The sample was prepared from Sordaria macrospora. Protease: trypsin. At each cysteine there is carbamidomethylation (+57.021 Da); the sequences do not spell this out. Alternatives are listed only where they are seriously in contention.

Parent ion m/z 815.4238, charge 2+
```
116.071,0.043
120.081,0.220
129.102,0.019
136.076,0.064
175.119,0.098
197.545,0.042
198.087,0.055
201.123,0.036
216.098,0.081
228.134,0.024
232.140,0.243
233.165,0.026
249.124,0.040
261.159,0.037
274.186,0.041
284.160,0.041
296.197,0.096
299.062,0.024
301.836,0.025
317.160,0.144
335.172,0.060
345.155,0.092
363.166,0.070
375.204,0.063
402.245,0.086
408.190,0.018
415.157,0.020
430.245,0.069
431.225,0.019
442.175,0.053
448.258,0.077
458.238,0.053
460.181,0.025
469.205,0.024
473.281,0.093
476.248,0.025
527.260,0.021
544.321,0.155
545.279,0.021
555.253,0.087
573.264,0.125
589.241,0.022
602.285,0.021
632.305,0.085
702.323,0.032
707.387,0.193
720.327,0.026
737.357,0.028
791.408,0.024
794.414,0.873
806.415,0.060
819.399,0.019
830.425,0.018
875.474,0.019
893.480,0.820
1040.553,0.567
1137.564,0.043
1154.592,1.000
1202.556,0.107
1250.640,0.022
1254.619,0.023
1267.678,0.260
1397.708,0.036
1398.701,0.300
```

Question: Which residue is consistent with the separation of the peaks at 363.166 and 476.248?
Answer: Between the peaks lies a gap of 113.082, matching leucine or isoleucine (L/I), for which the residue mass is 113.084.

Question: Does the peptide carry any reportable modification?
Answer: Nope.

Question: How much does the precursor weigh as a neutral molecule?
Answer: The calculation (m/z − 1.00728) × 2 returns 1628.833 Da.

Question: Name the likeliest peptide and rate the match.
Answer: GGTFLNFVSYAAGAVR (prob. 99%)

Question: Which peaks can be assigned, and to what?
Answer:
m/z 120.081: immonium F
m/z 136.076: immonium Y
m/z 175.119: y1
m/z 198.087: b3-18
m/z 216.098: b3
m/z 228.134: int LN
m/z 233.165: int FL-28
m/z 249.124: int TF
m/z 261.159: int FL
m/z 274.186: y2
m/z 335.172: a4
m/z 345.155: b4-18
m/z 363.166: b4
m/z 375.204: int FLN
m/z 402.245: y4
m/z 448.258: a5
m/z 458.238: b5-18
m/z 473.281: y5
m/z 476.248: b5
m/z 544.321: y6
m/z 573.264: b6-17
m/z 707.387: y7
m/z 720.327: b7-17
m/z 737.357: b7
m/z 794.414: y8
m/z 806.415: precursor-18(2+)
m/z 819.399: b8-17
m/z 875.474: y9-18
m/z 893.480: y9
m/z 1040.553: y10
m/z 1137.564: y11-17
m/z 1154.592: y11
m/z 1250.640: y12-17
m/z 1267.678: y12
m/z 1397.708: y13-17